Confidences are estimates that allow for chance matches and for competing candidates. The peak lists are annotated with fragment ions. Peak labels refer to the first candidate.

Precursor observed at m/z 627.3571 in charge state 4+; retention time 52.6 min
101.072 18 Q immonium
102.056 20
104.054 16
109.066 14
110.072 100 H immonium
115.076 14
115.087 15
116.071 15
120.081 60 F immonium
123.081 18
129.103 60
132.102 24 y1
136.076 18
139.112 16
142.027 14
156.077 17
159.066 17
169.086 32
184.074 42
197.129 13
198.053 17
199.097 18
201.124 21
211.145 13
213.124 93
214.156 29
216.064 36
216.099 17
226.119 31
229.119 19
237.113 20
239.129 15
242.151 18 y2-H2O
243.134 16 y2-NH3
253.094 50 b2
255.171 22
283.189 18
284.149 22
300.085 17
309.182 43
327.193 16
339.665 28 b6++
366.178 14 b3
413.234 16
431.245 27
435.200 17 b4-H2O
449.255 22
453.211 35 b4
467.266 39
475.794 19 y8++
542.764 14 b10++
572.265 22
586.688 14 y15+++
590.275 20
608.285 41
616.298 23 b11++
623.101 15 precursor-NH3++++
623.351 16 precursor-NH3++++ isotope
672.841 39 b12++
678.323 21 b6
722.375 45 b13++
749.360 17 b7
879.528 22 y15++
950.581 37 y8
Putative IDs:
1. HDISPQAPTHFLVIPKKHISQI: 0.99
Modified residues: none | Mass error: +5.5 ppm | Matched intensity: 40% | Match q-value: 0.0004 | Protein match: Adenosine 5'-monophosphoramidase HINT1 (Hint1, P70349) | Taxon: Mus musculus

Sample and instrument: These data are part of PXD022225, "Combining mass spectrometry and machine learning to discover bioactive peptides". organism=Mus musculus. Recorded for this sample: material: brain; strain: C57BL/KS; genotype: Lepr db/+; health: lean control; time: age 15 weeks. Digestion enzyme: none used. Fragmentation type: HCD.